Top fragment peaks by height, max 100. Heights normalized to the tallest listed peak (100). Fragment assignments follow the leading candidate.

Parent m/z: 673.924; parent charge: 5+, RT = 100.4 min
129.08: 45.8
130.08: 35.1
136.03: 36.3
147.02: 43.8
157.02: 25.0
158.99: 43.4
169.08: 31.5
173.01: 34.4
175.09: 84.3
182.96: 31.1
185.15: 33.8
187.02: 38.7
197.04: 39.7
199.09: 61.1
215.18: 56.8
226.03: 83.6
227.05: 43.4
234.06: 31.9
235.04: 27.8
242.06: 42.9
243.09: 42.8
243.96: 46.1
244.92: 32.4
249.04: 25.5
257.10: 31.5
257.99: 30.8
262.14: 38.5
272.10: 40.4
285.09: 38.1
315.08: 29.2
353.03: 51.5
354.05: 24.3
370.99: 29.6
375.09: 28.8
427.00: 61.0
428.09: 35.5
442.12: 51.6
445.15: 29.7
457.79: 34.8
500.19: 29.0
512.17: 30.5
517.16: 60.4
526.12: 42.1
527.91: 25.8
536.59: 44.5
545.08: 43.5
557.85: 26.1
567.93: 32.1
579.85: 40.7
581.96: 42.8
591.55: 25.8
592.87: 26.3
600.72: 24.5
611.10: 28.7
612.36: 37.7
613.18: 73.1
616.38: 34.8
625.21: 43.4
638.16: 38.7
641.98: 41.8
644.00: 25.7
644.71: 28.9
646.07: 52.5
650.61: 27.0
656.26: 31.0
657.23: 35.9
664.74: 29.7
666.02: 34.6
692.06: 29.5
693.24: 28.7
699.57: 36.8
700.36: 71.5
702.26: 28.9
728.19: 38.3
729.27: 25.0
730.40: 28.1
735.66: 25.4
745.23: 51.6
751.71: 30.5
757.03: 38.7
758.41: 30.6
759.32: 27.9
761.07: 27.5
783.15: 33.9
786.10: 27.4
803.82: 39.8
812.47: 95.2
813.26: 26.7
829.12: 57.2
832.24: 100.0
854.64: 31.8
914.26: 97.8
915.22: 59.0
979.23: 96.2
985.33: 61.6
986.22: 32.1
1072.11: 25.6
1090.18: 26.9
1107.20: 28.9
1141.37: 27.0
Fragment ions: 175.09: y(1), 427.00: y(3), 526.12: y(4), 613.18: y(5), 728.19: y(6), 914.26: y(8), 985.33: y(9), 702.26: y(13)(2+), 375.09: b(3), 512.17: b(4), 625.21: b(5), 812.47: b(14)(2+), 157.02: y(1)-H2O, 234.06: a(2), 915.22: y(8) M+1, 986.22: y(9) M+1
Best hit: NFLHLTDKDGEQPQILLEDSSAGEDSVHDR, probability 99%
Modified residues: none; Formula: C142H221N41O54; Calculated mass: 3364.5808 Da; Explained intensity: 21%; Bond coverage: 12 of 29; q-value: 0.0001; Species: Homo sapiens

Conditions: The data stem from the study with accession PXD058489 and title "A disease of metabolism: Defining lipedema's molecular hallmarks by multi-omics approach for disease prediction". Source species: Homo sapiens. Recorded for this sample: run type: fraction series; material: subcutaneous adipose tissue; fraction: gel slice 1. Enzyme: trypsin. The experiment used Orbitrap Fusion Lumos as its mass spectrometer. Fragments were measured at unit resolution, so match them within 0.5 m/z.